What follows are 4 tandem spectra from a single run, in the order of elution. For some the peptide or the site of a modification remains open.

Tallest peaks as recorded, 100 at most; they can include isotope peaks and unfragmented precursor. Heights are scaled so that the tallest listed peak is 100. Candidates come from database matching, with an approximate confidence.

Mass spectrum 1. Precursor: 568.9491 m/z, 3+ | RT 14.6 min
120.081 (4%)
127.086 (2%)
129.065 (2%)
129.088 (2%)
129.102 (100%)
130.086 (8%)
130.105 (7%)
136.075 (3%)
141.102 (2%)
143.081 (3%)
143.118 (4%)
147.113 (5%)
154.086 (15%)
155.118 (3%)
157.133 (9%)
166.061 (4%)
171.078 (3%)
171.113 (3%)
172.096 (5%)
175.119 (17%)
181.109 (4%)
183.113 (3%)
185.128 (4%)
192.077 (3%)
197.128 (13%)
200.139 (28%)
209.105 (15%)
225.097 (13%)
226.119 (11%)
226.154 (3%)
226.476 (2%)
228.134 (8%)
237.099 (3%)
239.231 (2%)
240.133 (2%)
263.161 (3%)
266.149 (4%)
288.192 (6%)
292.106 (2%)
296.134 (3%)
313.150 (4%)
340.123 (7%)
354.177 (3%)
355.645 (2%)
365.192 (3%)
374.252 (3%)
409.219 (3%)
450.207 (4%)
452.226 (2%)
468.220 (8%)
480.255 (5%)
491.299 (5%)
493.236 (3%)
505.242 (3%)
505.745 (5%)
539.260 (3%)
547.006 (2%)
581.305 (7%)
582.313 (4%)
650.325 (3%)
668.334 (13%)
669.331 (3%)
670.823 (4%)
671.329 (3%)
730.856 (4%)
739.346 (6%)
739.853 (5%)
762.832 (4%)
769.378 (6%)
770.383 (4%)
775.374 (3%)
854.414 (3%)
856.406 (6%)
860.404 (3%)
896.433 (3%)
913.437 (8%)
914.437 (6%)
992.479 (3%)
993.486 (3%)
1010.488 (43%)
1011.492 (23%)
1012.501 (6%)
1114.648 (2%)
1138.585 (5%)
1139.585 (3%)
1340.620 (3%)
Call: [+57.0215]-VAHSDKPGSTSTASFR (prob. 70%)
Annotated peaks: 120.081 immonium F, 129.102 a1, 130.105 a1 iso1, 175.119 y1, 181.109 int AH-CO, 200.139 a2, 209.105 int AH, 225.097 int HS, 226.154 int KP, 228.134 b2, 296.134 int AHS, 340.123 int HSD, 365.192 b3, 409.219 y3, 452.226 b4, 468.220 int HSDK, 480.255 y4, 493.236 y14^3+, 505.745 y10^2+, 581.305 y5, 582.313 y5 iso1, 650.325 y6-H2O, 668.334 y6, 669.331 y6 iso1, 670.823 y13^2+, 671.329 y13^2+ iso1, 739.346 y14^2+, 739.853 y14^2+ iso1, 769.378 y7, 770.383 y7 iso1, 775.374 b7-NH3, 856.406 y8, 913.437 y9, 914.437 y9 iso1, 992.479 y10-H2O, 993.486 y10-H2O iso1, 1010.488 y10, 1011.492 y10 iso1, 1012.501 y10 iso2, 1138.585 y11, 1139.585 y11 iso1, 1340.620 y13

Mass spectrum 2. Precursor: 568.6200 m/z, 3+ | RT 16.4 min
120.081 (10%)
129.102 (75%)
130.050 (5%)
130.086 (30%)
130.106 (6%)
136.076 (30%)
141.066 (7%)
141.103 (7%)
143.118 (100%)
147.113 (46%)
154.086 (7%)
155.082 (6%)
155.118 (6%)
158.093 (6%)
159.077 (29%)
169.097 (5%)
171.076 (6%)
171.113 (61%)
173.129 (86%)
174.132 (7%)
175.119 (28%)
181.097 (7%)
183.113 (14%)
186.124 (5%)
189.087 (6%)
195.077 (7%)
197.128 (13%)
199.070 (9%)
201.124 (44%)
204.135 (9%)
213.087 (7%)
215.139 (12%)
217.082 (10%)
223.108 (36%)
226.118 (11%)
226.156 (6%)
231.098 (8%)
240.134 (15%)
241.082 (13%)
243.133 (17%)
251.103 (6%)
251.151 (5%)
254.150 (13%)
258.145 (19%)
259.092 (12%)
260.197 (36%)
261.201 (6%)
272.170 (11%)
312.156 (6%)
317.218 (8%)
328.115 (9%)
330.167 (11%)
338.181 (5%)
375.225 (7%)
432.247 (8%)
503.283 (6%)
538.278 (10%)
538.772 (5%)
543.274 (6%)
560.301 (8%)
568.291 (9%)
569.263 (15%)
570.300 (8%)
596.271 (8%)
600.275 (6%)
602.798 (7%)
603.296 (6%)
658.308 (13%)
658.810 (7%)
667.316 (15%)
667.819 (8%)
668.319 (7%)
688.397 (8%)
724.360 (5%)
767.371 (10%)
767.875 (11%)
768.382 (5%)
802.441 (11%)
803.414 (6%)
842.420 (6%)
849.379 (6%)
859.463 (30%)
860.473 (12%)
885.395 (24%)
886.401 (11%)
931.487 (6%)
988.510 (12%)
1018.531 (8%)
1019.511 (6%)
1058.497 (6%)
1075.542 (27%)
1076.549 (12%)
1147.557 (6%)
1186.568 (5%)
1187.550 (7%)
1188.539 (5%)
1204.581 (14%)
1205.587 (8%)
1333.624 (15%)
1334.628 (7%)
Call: VASLEESEGNKQD[+57.0215]LK (prob. 60%) / VASLEESEGNK[+57.0215]QDLK (prob. 15%)
Annotated peaks (best match): 129.102 y1-H2O, 130.086 y1-NH3, 130.106 y1-H2O iso1, 143.118 a2, 147.113 y1, 171.113 b2, 240.134 b3-H2O, 258.145 b3, 260.197 y2, 261.201 y2 iso1, 312.156 int SLE-H2O, 330.167 int SLE, 432.247 y3, 538.278 y9^2+, 543.274 y4-NH3, 560.301 y4, 602.798 y10^2+, 603.296 y10^2+ iso1, 658.308 y11-H2O^2+, 658.810 y11-H2O^2+ iso1, 667.316 y11^2+, 667.819 y11^2+ iso1, 668.319 y11^2+ iso2, 688.397 y5, 767.371 y13^2+, 767.875 y13^2+ iso1, 768.382 y13^2+ iso2, 802.441 y6, 859.463 y7, 860.473 y7 iso1, 988.510 y8, 1058.497 y9-NH3, 1075.542 y9, 1076.549 y9 iso1, 1186.568 y10-H2O, 1187.550 y10-NH3, 1204.581 y10, 1205.587 y10 iso1, 1333.624 y11, 1334.628 y11 iso1

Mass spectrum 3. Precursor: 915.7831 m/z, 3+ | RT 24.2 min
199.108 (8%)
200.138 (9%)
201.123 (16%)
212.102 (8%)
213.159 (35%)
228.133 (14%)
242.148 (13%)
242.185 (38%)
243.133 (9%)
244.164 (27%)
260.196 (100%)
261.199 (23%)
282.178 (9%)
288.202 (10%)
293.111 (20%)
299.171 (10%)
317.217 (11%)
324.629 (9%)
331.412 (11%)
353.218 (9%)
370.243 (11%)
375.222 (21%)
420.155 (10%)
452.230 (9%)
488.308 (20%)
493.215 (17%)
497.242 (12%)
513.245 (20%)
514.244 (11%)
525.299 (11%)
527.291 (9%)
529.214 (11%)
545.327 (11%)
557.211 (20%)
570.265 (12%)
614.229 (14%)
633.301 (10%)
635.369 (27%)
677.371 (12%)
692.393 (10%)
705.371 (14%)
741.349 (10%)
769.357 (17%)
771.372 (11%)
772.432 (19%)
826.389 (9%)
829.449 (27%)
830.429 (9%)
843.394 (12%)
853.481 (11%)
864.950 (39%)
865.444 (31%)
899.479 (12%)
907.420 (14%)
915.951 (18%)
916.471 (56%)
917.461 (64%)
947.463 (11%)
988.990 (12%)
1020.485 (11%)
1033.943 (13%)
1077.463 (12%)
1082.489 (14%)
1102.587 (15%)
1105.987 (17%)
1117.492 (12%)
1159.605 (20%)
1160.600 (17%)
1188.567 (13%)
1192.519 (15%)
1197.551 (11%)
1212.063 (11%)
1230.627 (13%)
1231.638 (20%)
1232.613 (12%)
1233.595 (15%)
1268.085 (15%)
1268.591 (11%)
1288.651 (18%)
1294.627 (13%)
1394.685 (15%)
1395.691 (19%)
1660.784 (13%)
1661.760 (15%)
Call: LVSGM[+15.9949]QHPGSAGGVYETTQH[+57.0215]FIDIK (prob. 15%) / LVSGM[+15.9949]QHPGSAGGVYE[+57.0215]TTQHFIDIK (prob. 10%)
Annotated peaks (best match): 213.159 b2, 242.185 y2-H2O, 260.196 y2, 261.199 y2 iso1, 282.178 b3-H2O, 375.222 y3, 420.155 int SGM[+15.9949]Q, 488.308 y4, 570.265 int H[+57.0215]FID, 635.369 y5, 769.357 b7, 829.449 y6, 988.990 y18^2+, 1159.605 y9, 1160.600 y9 iso1, 1288.651 y10, 1294.627 b14

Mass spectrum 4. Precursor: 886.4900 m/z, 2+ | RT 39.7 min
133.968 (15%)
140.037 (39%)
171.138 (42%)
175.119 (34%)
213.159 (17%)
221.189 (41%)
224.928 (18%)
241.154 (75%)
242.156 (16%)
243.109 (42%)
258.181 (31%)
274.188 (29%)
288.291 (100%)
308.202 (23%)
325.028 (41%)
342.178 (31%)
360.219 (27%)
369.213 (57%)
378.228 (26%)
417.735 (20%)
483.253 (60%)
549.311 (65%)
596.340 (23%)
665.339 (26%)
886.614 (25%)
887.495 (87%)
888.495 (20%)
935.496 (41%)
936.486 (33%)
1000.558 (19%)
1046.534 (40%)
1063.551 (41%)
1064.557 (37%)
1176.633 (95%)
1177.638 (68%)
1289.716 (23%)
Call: [+27.9949]-LVQNIIQTAVDQFVR (prob. 85%)
Annotated peaks: 175.119 y1, 213.159 a2, 241.154 b2, 242.156 b2 iso1, 243.109 int QN, 274.188 y2, 342.178 int VQN, 369.213 b3, 483.253 b4, 549.311 y4, 596.340 b5, 935.496 y8, 1046.534 y9-NH3, 1063.551 y9, 1064.557 y9 iso1, 1176.633 y10, 1177.638 y10 iso1, 1289.716 y11

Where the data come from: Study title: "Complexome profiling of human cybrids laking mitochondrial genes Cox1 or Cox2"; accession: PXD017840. Material from Homo sapiens was analysed. Conditions of this sample: run type: fraction series; strain: 143B osteosarcoma-derived cybrid; genotype: lacking mitochondrial MT-CO2 (Cox2); extract: blue-native gel slice, in-gel tryptic digest; fraction: 30. Protease for the digest: trypsin. MS instrument: Q Exactive | fragmentation: HCD.